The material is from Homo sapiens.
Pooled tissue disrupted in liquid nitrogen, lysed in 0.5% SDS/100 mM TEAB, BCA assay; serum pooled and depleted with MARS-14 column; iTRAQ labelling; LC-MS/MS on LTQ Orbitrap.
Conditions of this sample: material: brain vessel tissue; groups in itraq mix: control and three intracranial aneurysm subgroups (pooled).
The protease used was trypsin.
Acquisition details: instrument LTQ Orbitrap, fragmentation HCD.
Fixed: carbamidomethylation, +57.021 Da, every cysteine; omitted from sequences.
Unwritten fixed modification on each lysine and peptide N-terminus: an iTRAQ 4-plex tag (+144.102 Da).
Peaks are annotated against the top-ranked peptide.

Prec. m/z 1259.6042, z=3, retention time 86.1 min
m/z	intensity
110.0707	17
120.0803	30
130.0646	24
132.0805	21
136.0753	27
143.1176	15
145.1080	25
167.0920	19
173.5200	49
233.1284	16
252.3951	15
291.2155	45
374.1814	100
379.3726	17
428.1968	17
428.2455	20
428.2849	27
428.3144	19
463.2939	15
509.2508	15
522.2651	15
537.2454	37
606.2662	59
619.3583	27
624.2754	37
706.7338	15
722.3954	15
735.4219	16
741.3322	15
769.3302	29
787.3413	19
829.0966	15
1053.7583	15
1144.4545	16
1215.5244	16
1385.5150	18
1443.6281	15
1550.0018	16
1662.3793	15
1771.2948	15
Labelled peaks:
- 619.3583: y5
- 374.1814: b2 +ND
- 537.2454: b3 +Y
- 624.2754: b4 +S
- 787.3413: b5 +Y
- 606.2662: b4-H2O
- 769.3302: b5-H2O
- 509.2508: a3
- 120.0803: imm(F)
- 136.0753: imm(Y)
Peptide call: NDYSYWLSTPEPM[+15.9949]PMSM[+15.9949]APITGENIRPFISR [0.20]; or NDYSYWLSTPEPMPM[+15.9949]SM[+15.9949]APITGENIRPFISR [0.20]; or NDYSYWLSTPEPM[+15.9949]PM[+15.9949]SMAPITGENIRPFISR [0.20]; or anything else [0.40]
Too few site-determining ions to place the modification firmly.